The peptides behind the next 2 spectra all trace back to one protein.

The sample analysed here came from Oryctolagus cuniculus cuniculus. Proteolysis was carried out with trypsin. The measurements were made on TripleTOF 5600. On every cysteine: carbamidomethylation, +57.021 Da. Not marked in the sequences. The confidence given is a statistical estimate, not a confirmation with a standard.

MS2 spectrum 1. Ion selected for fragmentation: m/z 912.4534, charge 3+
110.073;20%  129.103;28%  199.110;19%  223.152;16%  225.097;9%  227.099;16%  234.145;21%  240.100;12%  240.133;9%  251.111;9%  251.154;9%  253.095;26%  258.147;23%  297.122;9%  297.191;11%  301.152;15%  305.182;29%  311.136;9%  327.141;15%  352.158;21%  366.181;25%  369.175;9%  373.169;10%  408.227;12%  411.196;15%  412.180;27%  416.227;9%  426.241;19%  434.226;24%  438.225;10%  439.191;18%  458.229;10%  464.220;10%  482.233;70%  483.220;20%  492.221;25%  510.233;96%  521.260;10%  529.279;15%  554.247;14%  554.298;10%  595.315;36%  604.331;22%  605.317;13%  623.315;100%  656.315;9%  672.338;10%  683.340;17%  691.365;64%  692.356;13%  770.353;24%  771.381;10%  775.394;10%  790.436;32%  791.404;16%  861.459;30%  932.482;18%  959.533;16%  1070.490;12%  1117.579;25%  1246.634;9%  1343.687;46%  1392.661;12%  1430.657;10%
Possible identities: {"ASVDHIPAKEQESPEGQAAVSGLEASK": "near certain"}
Identified fragments: 110.073 [immonium H]; 129.103 [y1-H2O]; 225.097 [int DH-CO]; 234.145 [y2]; 240.133 [b3-H2O]; 253.095 [int DH]; 258.147 [b3]; 297.191 [int PAK]; 305.182 [y3]; 366.181 [int DHI]; 373.169 [b4]; 434.226 [y4]; 482.233 [a5]; 483.220 [int PEGQA]; 492.221 [b5-H2O]; 510.233 [b5]; 554.298 [int PAKEQ]; 604.331 [y6]; 623.315 [b6]; 672.338 [y14++]; 683.340 [int PAKEQE]; 691.365 [y7]; 771.381 [y16-H2O++]; 790.436 [y8]; 791.404 [b8]; 861.459 [y9]; 1117.579 [y12]; 1246.634 [y13]; 1343.687 [y14]; 1392.661 [b13]

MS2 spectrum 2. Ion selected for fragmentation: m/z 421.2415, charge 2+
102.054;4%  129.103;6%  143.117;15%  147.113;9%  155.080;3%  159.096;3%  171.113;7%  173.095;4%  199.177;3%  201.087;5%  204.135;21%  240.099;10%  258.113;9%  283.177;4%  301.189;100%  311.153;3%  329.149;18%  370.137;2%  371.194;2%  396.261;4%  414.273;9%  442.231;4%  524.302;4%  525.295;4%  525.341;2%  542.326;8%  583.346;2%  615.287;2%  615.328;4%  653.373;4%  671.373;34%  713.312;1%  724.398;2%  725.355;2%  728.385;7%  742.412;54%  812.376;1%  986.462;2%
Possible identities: {"VAEQLPGK": "near certain"}
Identified fragments: 129.103 [y1-H2O]; 143.117 [a2]; 147.113 [y1]; 171.113 [b2]; 201.087 [int AE]; 204.135 [y2]; 283.177 [y3-H2O]; 301.189 [y3]; 329.149 [int AEQ]; 371.194 [int EQL]; 396.261 [y4-H2O]; 414.273 [y4]; 442.231 [int AEQL]; 542.326 [y5]; 671.373 [y6]; 724.398 [y7-H2O]; 742.412 [y7]

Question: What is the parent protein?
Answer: Uncharacterized protein (U3KPB9).

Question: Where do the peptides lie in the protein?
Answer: VAEQLPGK (607-614), ASVDHIPAKEQESPEGQAAVSGLEASK (618-644).

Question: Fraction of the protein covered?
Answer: 3% of the sequence (35 out of 1122 residues).